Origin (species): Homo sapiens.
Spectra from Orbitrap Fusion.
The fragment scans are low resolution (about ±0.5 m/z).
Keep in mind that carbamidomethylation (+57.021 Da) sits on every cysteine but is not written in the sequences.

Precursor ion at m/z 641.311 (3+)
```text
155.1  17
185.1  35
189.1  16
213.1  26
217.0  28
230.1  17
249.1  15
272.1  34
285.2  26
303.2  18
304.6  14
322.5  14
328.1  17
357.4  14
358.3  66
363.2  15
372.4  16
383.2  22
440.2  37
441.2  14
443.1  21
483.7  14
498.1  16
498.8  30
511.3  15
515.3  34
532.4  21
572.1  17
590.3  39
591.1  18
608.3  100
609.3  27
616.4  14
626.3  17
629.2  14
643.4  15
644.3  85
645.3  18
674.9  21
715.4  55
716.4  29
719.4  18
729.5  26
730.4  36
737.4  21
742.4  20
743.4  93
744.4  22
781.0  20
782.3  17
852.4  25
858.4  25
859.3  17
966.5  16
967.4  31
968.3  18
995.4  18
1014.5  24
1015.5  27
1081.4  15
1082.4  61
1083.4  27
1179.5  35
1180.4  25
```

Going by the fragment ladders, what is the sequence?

At charge 3+, a precursor m/z of 641.311 gives a neutral mass of 1920.911 Da.

We read the y series from the C-terminus, starting from water plus a proton (19.018):
y? 155.1: +136.1 = a gap of unknown composition
y? 383.2: +228.1 = perhaps D + L/I, or E + V, or M + P, or N + N (order unknown)
y? 440.2: +57.0 = G
y? 511.3: +71.1 = A
y? 608.3: +97.0 = P
y? 737.4: +129.1 = E
y? 852.4: +115.0 = D
y? 967.4: +115.0 = D
y? 1082.4: +115.0 = D
y? 1179.5: +97.1 = P
Remainder from the last y ion to MH+: 742.4 = a gap of unknown composition

Series: b; read from: N-terminus; start: a proton (1.007):
b? 303.2: +302.2 = a gap of unknown composition
b? 515.3: +212.1 = perhaps D + P, or L/I + V (order unknown)
b? 644.3: +129.0 = E
b? 743.4: +99.1 = V

Partial sequence: (302.2 Da)(212.1 Da)EVPDDDEPAG(228.1 Da)(136.1 Da).

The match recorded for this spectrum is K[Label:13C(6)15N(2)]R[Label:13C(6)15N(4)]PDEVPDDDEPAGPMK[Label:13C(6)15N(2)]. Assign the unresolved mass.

302.2 = K[Label:13C(6)15N(2)]R[Label:13C(6)15N(4)] (calculated 302.219)
212.1 = PD (calculated 212.080)
228.1 = PM (calculated 228.093)
136.1 = K[Label:13C(6)15N(2)] (calculated 136.109)
Calculated mass 1920.910 Da; observed 1920.911 Da.

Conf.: near certain
Marked peaks:
mz,ion
155.1,y1
383.2,y3
440.2,y4
511.3,y5
608.3,y6
737.4,y7
852.4,y8
967.4,y9
1082.4,y10
1179.5,y11
303.2,b2
515.3,b4
644.3,b5
743.4,b6
285.2,b2-H2O
626.3,b5-H2O
715.4,a6
372.4,b6 2+ or a3
590.3,y11 2+ or y6-H2O
441.2,y4 isotope
609.3,y6 isotope
645.3,b5 isotope
744.4,b6 isotope
968.3,y9 isotope
1083.4,y10 isotope
1180.4,y11 isotope